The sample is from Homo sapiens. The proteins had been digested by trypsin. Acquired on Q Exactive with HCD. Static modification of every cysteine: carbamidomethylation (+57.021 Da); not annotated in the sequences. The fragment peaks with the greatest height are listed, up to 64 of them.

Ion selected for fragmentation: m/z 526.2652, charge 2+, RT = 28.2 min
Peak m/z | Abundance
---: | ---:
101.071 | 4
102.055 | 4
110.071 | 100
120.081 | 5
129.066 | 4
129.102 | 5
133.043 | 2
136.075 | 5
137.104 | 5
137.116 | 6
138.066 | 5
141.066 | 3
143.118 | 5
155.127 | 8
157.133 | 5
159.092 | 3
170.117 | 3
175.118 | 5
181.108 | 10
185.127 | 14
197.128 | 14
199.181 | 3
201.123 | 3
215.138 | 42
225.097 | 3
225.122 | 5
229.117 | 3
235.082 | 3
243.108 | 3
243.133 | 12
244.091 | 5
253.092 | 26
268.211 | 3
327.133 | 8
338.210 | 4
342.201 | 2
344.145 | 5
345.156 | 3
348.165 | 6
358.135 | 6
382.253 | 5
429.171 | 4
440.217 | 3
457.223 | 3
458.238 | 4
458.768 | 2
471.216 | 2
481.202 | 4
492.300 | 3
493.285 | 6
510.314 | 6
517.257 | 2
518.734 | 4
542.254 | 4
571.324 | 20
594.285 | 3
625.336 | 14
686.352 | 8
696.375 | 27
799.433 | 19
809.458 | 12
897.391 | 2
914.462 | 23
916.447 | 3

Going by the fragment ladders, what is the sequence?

Taking the precursor at m/z 526.2652 with its charge of 2+, we get a neutral mass of 1050.516 Da.

From a start of water plus a proton (19.018), the y ions read from the C-terminal end:
y1 185.127: +166.109 = R(+10.01)
y2 345.156: +160.029 = C(+57.02)
y3 458.238: +113.082 = L/I
y4 571.324: +113.086 = L/I
y5 686.352: +115.028 = D
y6 799.433: +113.081 = L/I
y7 914.462: +115.029 = D
MH+ minus the last y ion: 137.06 = H

b fragments, read from the N-terminus, starting with one proton (1.007):
b2 253.092: +252.085 = a gap, perhaps D + H
b4 481.202: +228.110 = a gap, perhaps D + L/I, or E + V, or M + P
b5 594.285: +113.083 = L/I
From the last b ion to the whole peptide (MH+, less water): 439.23 = a gap (residues unknown)

The matched sequence, HDLDLICR[+10.0083], has a theoretical mass of 1050.516 Da. Telling L from I takes more than these masses.

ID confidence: 99%
Fragment annotation: 110.071 -> imm(H), 133.043 -> imm(C(cam)), 185.127 -> y_1, 201.123 -> int DL-CO, 225.097 -> a_2, 229.117 -> int DL, 235.082 -> b_2-H2O, 253.092 -> b_2, 342.201 -> int LDL, 344.145 -> int DLD, 345.156 -> y_2, 348.165 -> b_3-H2O, 458.238 -> y_3, 481.202 -> b_4, 517.257 -> prec-H2O++, 571.324 -> y_4, 594.285 -> b_5, 686.352 -> y_5, 799.433 -> y_6, 914.462 -> y_7